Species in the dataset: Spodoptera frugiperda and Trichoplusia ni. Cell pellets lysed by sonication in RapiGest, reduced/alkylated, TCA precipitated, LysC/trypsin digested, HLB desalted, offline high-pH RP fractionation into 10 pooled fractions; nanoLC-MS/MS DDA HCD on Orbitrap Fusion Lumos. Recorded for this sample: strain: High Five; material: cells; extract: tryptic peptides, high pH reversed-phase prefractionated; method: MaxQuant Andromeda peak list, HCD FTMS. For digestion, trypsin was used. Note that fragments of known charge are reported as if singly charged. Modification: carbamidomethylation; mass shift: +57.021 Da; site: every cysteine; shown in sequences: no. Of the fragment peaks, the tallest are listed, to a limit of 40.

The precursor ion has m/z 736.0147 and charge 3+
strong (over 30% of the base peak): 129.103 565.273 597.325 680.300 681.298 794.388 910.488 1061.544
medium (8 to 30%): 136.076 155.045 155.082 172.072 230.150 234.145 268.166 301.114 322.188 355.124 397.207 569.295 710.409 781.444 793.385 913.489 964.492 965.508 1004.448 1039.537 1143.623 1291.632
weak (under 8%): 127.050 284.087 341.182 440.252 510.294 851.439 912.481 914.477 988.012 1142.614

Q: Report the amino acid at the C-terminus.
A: It is lysine (K).

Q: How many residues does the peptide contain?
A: The peptide has 19 residues.

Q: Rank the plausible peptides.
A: {"GNEAFKNENYEEAISLYSK": "99%"}

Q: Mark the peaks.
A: y1-H2O = 129.10; imm. Y = 136.08; b2-NH3 = 155.05; b2 = 172.07; y2 = 234.15; b3-NH3 = 284.09; b3 = 301.11; b4-NH3 = 355.12; y3 = 397.21; y4 = 510.29; y5 = 597.33; y6 = 710.41; y7 = 781.44; y8 = 910.49; b9 = 1004.45; y9 = 1039.54

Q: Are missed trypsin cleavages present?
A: Number missed: 1, directly after K6.

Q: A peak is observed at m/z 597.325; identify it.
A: The ion at m/z 597.325 is y5, corresponding to the last 5 residues (SLYSK), charge 1+.

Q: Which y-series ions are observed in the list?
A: y2, y3, y4, y5, y6, y7, y8 and y9.

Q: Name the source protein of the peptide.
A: Protein unc-45 homolog B (LOC113496325, A0A7E5VSH6, Trichoplusia ni), residues 15 to 33.